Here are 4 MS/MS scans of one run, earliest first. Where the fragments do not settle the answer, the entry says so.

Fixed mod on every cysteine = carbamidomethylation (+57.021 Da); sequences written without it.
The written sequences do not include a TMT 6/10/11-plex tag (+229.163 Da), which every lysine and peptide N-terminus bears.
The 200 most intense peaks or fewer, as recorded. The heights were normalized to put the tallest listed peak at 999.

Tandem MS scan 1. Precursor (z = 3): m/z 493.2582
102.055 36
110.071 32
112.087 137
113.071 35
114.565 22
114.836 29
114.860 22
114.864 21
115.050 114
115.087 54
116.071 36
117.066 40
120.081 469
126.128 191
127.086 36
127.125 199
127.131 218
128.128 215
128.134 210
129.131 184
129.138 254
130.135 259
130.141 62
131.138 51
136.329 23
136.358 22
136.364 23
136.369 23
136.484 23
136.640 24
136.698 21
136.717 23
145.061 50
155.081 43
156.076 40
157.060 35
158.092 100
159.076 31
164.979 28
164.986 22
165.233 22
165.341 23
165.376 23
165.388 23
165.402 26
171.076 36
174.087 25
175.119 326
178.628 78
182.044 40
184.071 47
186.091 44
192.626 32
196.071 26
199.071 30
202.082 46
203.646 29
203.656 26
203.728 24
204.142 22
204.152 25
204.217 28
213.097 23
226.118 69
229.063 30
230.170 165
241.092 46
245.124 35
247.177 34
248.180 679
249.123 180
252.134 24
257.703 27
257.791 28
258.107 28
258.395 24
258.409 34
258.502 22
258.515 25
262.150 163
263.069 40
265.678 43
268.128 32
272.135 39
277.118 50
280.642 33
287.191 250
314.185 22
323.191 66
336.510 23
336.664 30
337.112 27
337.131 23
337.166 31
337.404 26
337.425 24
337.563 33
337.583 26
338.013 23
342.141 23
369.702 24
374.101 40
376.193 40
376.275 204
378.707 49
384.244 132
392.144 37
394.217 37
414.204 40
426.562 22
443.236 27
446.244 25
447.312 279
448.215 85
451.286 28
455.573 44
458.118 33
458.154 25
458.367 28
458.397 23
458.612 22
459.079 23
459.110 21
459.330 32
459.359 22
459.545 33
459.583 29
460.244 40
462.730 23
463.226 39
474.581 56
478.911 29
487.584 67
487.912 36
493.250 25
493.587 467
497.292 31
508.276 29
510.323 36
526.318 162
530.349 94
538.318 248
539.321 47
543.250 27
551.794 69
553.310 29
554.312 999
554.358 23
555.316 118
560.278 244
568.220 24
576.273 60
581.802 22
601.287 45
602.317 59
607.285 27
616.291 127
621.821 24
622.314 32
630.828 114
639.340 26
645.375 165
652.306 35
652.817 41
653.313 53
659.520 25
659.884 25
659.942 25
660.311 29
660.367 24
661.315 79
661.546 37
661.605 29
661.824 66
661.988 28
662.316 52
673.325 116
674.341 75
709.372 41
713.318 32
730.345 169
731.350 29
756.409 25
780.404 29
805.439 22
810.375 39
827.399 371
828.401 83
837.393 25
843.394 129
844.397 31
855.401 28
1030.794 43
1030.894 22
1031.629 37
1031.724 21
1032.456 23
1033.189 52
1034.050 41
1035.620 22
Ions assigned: immonium E (102.055) | immonium R-NH3 (112.087) | tag reporter (126.128) | tag reporter (127.125) | tag reporter (127.131) | tag reporter (128.128) | tag reporter (128.134) | tag reporter (129.131) | tag reporter (129.138) | tag reporter (130.135) | tag reporter (130.141) | tag reporter (131.138) | y1-NH3+ (158.092) | y1+ (175.119) | intact tag (230.170) | y2-NH3+ (245.124) | int. GPP (252.134) | y2+ (262.150) | int. PP(ox)G (268.128) | b1+ (287.191) | y6++ (337.166) | b2+ (384.244) | y8++ (414.204) | y4+ (448.215) | y9++ (462.730) | precursor-NH3+++ (487.584) | b3+ (497.292) | a4+ (526.318) | b4+ (554.312) | b4+ iso1 (555.316) | y5+ (576.273) | y6+ (673.325) | y7-NH3+ (713.318) | y7+ (730.345) | y7+ iso1 (731.350) | b7+ (805.439) | y8-NH3+ (810.375) | y8+ (827.399) | y8+ iso1 (828.401)
Rank 1: GPP(ox)GPPGPQGESR
Confidence: 75%
Also possible: nothing close

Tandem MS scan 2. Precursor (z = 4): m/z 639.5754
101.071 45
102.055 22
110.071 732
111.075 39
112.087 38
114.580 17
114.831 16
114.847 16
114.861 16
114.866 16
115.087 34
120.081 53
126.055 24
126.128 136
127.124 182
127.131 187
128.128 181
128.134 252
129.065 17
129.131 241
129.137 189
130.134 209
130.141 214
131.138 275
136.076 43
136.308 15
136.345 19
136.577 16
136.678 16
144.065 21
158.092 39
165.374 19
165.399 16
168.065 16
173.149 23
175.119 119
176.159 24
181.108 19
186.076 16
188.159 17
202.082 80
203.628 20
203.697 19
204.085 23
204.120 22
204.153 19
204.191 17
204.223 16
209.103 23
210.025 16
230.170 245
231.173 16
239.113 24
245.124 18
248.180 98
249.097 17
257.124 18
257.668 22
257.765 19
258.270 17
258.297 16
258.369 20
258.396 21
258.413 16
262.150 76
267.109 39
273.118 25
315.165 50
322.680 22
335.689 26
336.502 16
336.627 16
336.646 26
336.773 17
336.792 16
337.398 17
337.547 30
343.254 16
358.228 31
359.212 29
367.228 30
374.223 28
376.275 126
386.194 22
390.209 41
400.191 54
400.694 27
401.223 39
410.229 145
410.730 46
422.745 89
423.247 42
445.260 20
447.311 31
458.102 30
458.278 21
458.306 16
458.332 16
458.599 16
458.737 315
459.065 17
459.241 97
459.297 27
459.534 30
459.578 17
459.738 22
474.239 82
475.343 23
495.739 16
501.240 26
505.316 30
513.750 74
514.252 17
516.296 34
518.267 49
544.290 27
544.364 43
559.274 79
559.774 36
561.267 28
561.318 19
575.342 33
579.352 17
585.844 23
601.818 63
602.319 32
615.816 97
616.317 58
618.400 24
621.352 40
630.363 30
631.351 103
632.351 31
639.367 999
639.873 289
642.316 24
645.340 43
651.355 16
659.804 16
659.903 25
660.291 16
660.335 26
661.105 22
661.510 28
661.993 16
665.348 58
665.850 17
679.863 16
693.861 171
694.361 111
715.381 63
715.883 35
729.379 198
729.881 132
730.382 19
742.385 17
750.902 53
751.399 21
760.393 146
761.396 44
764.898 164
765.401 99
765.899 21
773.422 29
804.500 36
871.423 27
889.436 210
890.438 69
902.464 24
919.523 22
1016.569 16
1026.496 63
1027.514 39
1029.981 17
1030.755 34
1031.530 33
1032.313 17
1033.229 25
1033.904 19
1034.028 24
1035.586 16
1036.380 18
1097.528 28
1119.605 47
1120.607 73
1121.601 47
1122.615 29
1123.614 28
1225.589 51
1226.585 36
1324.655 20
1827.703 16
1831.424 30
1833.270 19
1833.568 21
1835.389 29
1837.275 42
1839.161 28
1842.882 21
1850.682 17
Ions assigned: immonium Q (101.071) | immonium E (102.055) | immonium H (110.071) | immonium H iso1 (111.075) | immonium R-NH3 (112.087) | tag reporter (126.128) | tag reporter (127.124) | tag reporter (127.131) | tag reporter (128.128) | tag reporter (128.134) | int. GA (129.065) | tag reporter (129.131) | tag reporter (129.137) | tag reporter (130.134) | tag reporter (130.141) | tag reporter (131.138) | y1-NH3+ (158.092) | y1+ (175.119) | int. AH-CO (181.108) | int. SN (202.082) | int. AH (209.103) | intact tag (230.170) | intact tag iso1 (231.173) | int. HE-CO (239.113) | y2-NH3+ (245.124) | int. HE-H2O (249.097) | int. QQ (257.124) | y2+ (262.150) | int. HE (267.109) | int. SNL (315.165) | b1+ (358.228) | y3+ (390.209) | b5++ (401.223) | b2+ (445.260) | b6++ (458.737) | b6++ iso1 (459.241) | y4-NH3+ (501.240) | y8++ (513.750) | y8++ iso1 (514.252) | b3+ (516.296) | y4+ (518.267) | b8++ (559.274) | b8++ iso1 (559.774) | b9++ (615.816) | b9++ iso1 (616.317) | y5+ (631.351) | y5+ iso1 (632.351) | b4+ (645.340) | b10++ (665.348) | b10++ iso1 (665.850) | b11++ (693.861) | b11++ iso1 (694.361) | b12++ (729.379) | b12++ iso1 (729.881) | b12++ iso2 (730.382) | y6-H2O+ (742.385) | y6+ (760.393) | y6+ iso1 (761.396) | b13++ (764.898) | b13++ iso1 (765.401) | b13++ iso2 (765.899) | y7-H2O+ (871.423) | y7+ (889.436) | y7+ iso1 (890.438) | y8+ (1026.496) | y9+ (1097.528) | y11+ (1225.589) | y11+ iso1 (1226.585) | y12+ (1324.655)
Rank 1: QSAERN(deam)SNLVGAAHEELQQSR at M+1
Confidence: 85%
Also possible: QSAERNSN(deam)LVGAAHEELQQSR at M+1, 5%
Mods: deamidation on N6
Cleavages seen: 19 of 20
Order taken from the database: S7-N8

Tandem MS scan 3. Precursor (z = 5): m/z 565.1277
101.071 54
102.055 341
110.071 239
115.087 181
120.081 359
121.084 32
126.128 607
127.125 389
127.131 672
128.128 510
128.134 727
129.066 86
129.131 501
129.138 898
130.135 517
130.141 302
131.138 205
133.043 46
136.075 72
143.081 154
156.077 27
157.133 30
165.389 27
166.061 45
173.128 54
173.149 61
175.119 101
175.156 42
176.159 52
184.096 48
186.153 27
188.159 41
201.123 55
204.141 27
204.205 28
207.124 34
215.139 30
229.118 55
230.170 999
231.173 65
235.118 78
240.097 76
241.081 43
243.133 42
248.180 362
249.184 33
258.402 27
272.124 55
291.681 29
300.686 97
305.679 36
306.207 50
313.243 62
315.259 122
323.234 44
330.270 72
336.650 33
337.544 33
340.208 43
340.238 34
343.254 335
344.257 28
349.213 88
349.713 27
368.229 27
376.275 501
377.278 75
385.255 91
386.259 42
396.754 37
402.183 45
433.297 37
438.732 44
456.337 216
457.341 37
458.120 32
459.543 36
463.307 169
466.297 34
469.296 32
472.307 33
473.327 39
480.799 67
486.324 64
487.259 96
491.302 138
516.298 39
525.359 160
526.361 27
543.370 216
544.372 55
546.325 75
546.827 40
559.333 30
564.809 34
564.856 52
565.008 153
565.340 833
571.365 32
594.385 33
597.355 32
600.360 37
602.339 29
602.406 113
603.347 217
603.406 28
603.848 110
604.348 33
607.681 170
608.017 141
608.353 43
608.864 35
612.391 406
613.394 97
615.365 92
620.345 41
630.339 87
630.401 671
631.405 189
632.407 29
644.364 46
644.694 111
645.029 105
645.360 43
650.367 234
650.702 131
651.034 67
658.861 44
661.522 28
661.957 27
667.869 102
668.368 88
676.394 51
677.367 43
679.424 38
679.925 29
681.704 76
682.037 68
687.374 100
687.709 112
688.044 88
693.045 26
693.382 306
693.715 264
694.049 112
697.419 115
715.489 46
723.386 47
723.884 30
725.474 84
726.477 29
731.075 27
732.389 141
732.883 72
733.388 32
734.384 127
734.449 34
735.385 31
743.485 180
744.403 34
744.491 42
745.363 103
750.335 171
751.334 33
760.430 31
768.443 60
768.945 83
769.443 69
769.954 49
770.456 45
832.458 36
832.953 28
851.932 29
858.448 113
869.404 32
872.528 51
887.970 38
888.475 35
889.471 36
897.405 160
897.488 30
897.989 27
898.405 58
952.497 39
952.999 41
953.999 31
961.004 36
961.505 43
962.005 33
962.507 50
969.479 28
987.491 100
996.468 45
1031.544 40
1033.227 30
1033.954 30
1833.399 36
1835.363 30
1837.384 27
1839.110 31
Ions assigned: immonium Q (101.071) | immonium E (102.055) | tag reporter (126.128) | tag reporter (127.125) | tag reporter (127.131) | tag reporter (128.128) | tag reporter (128.134) | tag reporter (129.131) | tag reporter (129.138) | tag reporter (130.135) | tag reporter (130.141) | tag reporter (131.138) | intact tag (230.170) | intact tag iso1 (231.173) | a1+ (315.259) | b1+ (343.254) | b1+ iso1 (344.257) | y1+ (376.275) | y1+ iso1 (377.278) | b2+ (456.337) | b2+ iso1 (457.341) | int. KGG (472.307) | y2+ (491.302) | b3-H2O+ (525.359) | b3-H2O+ iso1 (526.361) | b3+ (543.370) | b3+ iso1 (544.372) | y6++ (546.325) | y6++ iso1 (546.827) | int. EQK-H2O (597.355) | y3-H2O+ (602.339) | a4+ (602.406) | y7++ (603.347) | a4+ iso1 (603.406) | y7++ iso1 (603.848) | y7++ iso2 (604.348) | y10+++ (607.681) | y10+++ iso1 (608.017) | y10+++ iso2 (608.353) | b4-H2O+ (612.391) | b4-H2O+ iso1 (613.394) | int. EQK (615.365) | y3+ (620.345) | b4+ (630.401) | b4+ iso1 (631.405) | b4+ iso2 (632.407) | y11+++ (650.367) | y11+++ iso1 (650.702) | y11+++ iso2 (651.034) | y8-H2O++ (658.861) | y8++ (667.869) | y8++ iso1 (668.368) | y4+ (677.367) | b8++ (679.424) | b8++ iso1 (679.925) | y12+++ (693.382) | y12+++ iso1 (693.715) | y12+++ iso2 (694.049) | a5+ (715.489) | y9-H2O++ (723.386) | y9-H2O++ iso1 (723.884) | b5-H2O+ (725.474) | b5-H2O+ iso1 (726.477) | y13+++ (731.075) | y9++ (732.389) | y5+ (734.384) | y5+ iso1 (735.385) | b5+ (743.485) | int. EQKE (744.403) | b5+ iso1 (744.491) | b6+ (872.528)
Rank 1: IISSIEQKEENKGGEDK at M+1
Confidence: 99%
Also possible: nothing close
Mods: only the fixed ones
Cleavages seen: 16 of 16
Order taken from the database: none

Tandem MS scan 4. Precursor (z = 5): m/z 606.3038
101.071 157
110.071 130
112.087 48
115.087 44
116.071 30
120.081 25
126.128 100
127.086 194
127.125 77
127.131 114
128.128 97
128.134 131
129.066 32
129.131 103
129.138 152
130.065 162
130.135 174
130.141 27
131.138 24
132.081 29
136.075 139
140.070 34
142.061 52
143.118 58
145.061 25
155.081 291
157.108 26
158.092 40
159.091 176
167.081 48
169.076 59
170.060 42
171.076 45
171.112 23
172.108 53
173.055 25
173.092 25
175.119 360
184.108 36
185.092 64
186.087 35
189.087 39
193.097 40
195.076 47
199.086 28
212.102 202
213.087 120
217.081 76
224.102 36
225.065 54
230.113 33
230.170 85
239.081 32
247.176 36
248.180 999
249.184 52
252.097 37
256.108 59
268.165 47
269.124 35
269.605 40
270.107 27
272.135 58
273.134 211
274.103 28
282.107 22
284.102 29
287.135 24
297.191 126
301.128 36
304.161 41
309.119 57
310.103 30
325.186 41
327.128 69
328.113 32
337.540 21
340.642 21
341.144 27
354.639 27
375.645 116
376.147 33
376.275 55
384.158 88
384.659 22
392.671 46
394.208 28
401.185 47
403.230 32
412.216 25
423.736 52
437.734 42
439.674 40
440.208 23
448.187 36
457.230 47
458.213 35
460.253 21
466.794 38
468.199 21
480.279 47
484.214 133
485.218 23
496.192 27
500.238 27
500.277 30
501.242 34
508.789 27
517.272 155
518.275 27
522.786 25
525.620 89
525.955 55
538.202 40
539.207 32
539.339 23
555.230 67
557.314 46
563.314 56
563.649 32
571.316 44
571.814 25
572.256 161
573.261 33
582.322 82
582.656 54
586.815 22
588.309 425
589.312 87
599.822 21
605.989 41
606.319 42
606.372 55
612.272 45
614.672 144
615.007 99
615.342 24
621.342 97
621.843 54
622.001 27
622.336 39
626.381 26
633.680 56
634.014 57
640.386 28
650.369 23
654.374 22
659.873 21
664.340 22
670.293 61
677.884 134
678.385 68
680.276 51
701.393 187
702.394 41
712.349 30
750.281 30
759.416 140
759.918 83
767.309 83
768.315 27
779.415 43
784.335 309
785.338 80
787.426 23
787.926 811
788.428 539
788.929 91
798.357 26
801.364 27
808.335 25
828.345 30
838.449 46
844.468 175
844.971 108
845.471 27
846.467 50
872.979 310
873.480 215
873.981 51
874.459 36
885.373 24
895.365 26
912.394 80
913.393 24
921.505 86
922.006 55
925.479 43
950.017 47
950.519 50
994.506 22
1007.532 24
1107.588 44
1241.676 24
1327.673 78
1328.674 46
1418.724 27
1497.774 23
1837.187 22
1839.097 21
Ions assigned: immonium Q (101.071) | immonium H (110.071) | immonium R-NH3 (112.087) | tag reporter (126.128) | tag reporter (127.125) | tag reporter (127.131) | tag reporter (128.128) | tag reporter (128.134) | tag reporter (129.131) | tag reporter (129.138) | tag reporter (130.135) | tag reporter (130.141) | tag reporter (131.138) | immonium Y (136.075) | y1-H2O+ (157.108) | y1-NH3+ (158.092) | immonium W (159.091) | y1+ (175.119) | intact tag (230.170) | y2-NH3+ (287.135) | y2+ (304.161) | y3+ (403.230) | y4+ (517.272) | y4+ iso1 (518.275) | y5+ (588.309) | y5+ iso1 (589.312) | y12-H2O++ (664.340) | y6+ (701.393) | y6+ iso1 (702.394) | y7+ (838.449) | y8+ (925.479) | y9-H2O+ (994.506) | y10-H2O+ (1107.588) | y12-H2O+ (1327.673) | y12-H2O+ iso1 (1328.674) | y14-H2O+ (1497.774)
Rank 1: NWRDPDQTDGPGLGYLSSHIANVER at M+1
Confidence: 85%
Also possible: nothing close
Mods: only the fixed ones
Cleavages seen: 8 of 24
Order taken from the database: N1-S17

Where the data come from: The sample was taken from Mus musculus. The digestion used trypsin. Run on Q Exactive, fragmented with HCD.